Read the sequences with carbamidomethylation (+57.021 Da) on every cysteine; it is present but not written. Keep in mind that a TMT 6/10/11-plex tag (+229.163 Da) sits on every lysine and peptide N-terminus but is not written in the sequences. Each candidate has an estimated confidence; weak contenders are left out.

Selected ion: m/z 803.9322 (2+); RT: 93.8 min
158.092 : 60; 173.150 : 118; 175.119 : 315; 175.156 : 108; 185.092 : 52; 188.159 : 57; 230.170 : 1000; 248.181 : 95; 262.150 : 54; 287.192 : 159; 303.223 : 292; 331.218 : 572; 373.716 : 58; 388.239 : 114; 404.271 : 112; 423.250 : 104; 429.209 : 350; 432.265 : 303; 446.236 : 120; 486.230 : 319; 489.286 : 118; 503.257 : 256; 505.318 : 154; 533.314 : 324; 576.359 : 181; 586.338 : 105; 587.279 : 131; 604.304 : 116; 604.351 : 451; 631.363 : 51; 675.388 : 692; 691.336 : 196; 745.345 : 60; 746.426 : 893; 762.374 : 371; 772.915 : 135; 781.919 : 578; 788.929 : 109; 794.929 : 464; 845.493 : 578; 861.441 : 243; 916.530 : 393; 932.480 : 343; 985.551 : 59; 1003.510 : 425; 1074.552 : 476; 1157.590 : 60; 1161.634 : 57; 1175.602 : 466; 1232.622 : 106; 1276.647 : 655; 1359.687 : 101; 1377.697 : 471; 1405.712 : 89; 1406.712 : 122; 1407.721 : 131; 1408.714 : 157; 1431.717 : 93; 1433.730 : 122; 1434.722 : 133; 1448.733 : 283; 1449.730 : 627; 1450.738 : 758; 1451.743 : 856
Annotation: 175.119 = y1 +R; 262.150 = y2 +S; 446.236 = y4 +PS; 503.257 = y5 +G; 604.304 = y6 +T; 691.336 = y7 +S; 762.374 = y8 +A; 861.441 = y9 +V; 932.480 = y10 +A; 1003.510 = y11 +A; 1074.552 = y12 +A; 1175.602 = y13 +T; 1276.647 = y14 +T; 331.218 = b1 +T; 432.265 = b2 +T; 533.314 = b3 +T; 604.351 = b4 +A; 675.388 = b5 +A; 746.426 = b6 +A; 845.493 = b7 +V; 916.530 = b8 +A; 1161.634 = b11 +STG; 158.092 = y1-NH3; 429.209 = y4-NH3; 486.230 = y5-NH3; 587.279 = y6-NH3; 745.345 = y8-NH3; 1157.590 = y13-H2O; 586.338 = b4-H2O; 985.551 = b9-H2O; 303.223 = a1; 404.271 = a2; 505.318 = a3; 576.359 = a4; 794.929 = precursor-H2O²⁺; 185.092 = PS internal; 230.170 = whole tag
Match: TTTAAAVASTGPSSR
Estimated confidence: very high, 99%
Formula: C63[13C]4H116N19[15N]O25
Calculated monoisotopic mass: 1605.8525 Da
Precursor mass error: -1.7 ppm
Bond coverage: 13 of 14
Source protein: Microtubule-associated protein 4 (MAP4, P27816)
Location: 810-824
Residues whose order the peaks leave open: P12-S13

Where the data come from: Sample source (organism): Homo sapiens. Conditions of this sample: material: lung tissue; clinical group: never-smoker lung adenocarcinoma without EGFR or ALK alteration; extract: tryptic peptides, high-pH reversed-phase fraction, global proteome; fraction: 10. Protease used: trypsin. Which instrument and fragmentation? Q Exactive and HCD.